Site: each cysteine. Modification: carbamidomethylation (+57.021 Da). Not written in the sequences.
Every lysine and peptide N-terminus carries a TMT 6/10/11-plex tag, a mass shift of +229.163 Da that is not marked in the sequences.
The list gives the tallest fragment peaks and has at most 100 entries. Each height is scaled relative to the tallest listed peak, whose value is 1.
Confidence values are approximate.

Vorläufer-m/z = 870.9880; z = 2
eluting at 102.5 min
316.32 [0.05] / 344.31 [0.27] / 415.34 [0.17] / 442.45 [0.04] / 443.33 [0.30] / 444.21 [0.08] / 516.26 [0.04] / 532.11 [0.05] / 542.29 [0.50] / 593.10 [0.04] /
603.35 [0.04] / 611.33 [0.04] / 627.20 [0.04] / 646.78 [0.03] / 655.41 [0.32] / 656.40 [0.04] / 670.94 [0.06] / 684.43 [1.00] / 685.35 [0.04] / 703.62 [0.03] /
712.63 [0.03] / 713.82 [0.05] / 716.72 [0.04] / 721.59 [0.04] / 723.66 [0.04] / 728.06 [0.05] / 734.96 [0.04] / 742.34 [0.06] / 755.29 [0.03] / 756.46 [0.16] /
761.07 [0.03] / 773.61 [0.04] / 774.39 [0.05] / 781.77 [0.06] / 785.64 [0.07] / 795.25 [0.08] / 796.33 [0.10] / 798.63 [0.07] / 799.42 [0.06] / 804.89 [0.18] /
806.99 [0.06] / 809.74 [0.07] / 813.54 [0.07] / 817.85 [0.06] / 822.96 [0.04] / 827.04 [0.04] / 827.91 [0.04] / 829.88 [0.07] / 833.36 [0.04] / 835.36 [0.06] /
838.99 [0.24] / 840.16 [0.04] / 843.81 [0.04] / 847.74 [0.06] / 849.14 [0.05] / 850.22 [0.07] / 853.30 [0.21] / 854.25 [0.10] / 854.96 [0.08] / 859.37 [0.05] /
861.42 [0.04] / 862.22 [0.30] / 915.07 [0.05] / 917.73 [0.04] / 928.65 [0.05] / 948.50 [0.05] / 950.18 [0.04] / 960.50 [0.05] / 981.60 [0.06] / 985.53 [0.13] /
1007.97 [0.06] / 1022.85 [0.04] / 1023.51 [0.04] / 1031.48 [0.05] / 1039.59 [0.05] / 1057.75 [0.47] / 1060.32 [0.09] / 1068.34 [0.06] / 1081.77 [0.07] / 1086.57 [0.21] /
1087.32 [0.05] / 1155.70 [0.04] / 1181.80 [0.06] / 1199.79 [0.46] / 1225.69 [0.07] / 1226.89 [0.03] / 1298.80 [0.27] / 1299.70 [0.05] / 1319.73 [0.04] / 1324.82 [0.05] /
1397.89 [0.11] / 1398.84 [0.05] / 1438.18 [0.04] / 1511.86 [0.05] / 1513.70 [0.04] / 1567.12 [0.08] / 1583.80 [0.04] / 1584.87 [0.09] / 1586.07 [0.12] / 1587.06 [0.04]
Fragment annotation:
516.26 → y4
684.43 → y6
813.54 → y7
985.53 → y9
1086.57 → y10
1199.79 → y11
1298.80 → y12
1397.89 → y13
344.31 → b1
443.33 → b2
542.29 → b3
655.41 → b4
756.46 → b5
928.65 → b7
1057.75 → b8
1225.69 → b10
1324.82 → b11
796.33 → y7-NH3
1039.59 → b8-H2O
316.32 → a1
415.34 → a2
853.30 → b6-H2O or y8-NH3
862.22 → p-H2O^2+
444.21 → b2 13C
656.40 → b4 13C
685.35 → y6 13C
1299.70 → y12 13C
1398.84 → y13 13C
ID: NVVLTDGEPAVLER
Match probability: 99%
Also possible: none
Modifications: only the fixed ones; Monoisotopic mass: 1739.9621 Da; Intensity explained: 58%; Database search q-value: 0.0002; Observed mass: 1739.961 Da

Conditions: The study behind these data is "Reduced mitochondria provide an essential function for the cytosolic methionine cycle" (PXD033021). Biological source: Paratrimastix pyriformis. Sample details: material: cells; tmt channels: differential centrifugation subcellular fractions (LOPIT). The proteins had been digested by trypsin. The measurements used Orbitrap Fusion as the mass spectrometer and CID for fragmentation. MS2 resolution: low (0.5 m/z tolerance).